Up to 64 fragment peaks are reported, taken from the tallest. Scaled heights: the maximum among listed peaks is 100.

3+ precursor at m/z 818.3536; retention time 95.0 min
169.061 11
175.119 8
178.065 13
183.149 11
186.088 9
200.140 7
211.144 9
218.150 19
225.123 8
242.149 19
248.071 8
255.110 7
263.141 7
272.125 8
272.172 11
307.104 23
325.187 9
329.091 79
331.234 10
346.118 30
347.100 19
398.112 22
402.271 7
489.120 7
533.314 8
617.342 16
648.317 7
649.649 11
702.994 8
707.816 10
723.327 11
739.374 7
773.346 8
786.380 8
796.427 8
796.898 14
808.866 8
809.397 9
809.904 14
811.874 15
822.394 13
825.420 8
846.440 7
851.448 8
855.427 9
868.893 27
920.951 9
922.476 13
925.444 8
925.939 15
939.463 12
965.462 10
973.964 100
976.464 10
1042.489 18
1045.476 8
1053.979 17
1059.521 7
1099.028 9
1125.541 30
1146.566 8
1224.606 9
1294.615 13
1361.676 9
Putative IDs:
#1 EGC[Carbamidomethyl]C[Carbamidomethyl]PLNC[Carbamidomethyl]THVWNYEMALAK - 0.99
Mods: carbamidomethylation on C3, carbamidomethylation on C4 and carbamidomethylation on C8
Monoisotopic mass: 2452.0432 Da
Precursor mass error: -1.7 ppm
Protein: PB1 domain-containing protein (NEMVEDRAFT_v1g243127, A7S631)
Protein positions: 559-578
Protein's organism: Nematostella vectensis
Annotation:
169.06	b2-H2O
183.15	internal-PL-CO
200.14	y2-H2O
211.14	internal-PL
218.15	y2
325.19	internal-PLN
329.09	b3-H2O
331.23	y3
347.10	b3
402.27	y4
489.12	b4-H2O
533.31	y5
702.99	y17(3+)
723.33	internal-PLNC[Carbamidomethyl]TH
811.87	y13(2+)
825.42	y7
868.89	y14(2+)
925.44	y15(2+)
925.94	y15(2+) 13C
939.46	y8
965.46	y16-NH3(2+)
973.96	y16(2+)
1045.48	y17-NH3(2+)
1053.98	y17(2+)
1125.54	y9
1224.61	y10
1361.68	y11

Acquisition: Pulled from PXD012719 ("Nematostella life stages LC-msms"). The sample was obtained from Nematostella vectensis. The protease used was trypsin. Spectra were acquired by HCD fragmentation; the instrument was Q Exactive.